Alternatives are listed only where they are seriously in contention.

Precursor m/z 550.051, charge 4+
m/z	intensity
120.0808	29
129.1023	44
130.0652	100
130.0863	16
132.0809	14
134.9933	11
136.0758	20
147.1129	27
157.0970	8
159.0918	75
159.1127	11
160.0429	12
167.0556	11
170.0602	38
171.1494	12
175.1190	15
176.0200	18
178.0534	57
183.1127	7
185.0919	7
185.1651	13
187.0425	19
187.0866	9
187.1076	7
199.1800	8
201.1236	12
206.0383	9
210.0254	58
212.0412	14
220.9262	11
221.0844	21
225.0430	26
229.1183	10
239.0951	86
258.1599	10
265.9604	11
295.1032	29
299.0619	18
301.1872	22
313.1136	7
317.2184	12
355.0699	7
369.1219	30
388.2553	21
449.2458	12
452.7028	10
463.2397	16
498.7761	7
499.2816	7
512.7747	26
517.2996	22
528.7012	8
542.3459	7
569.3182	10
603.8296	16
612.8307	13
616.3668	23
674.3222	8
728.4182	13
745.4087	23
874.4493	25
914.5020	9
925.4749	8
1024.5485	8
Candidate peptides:
#1 LKESSHSGVVLSVEEVEAGLK - near certain
Molecular formula: C95H161N25O34; Share of listed intensity explained: 25%; Bonds covered: 11 of 20; Protein: Eukaryotic translation initiation factor 4E transporter (EIF4ENIF1, Q9NRA8); Position in protein: 423-443; Residues the ladder does not order: L1-V9, G19-L20
Matched peaks: 129.10 y1-H2O+, 147.11 y1+, 512.77 b10++, 874.45 y8+, 616.37 y6+, 745.41 y7+, 517.30 y5+, 388.26 y4+, 130.09 y1-NH3+, 603.83 b12-H2O++, 463.24 b9++, 612.83 b12++, 317.22 y3+, 159.11 y3++, 569.32 b11++, 1024.55 b10+, 925.47 b9+

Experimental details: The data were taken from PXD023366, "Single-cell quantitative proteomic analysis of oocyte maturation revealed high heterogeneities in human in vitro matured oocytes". The sample derives from Homo sapiens. Conditions of this sample: material: oocyte (single cell); time: germinal vesicle stage; treatment: none (immature). For digestion, trypsin was used. Instrument = Q Exactive HF; fragmentation = HCD.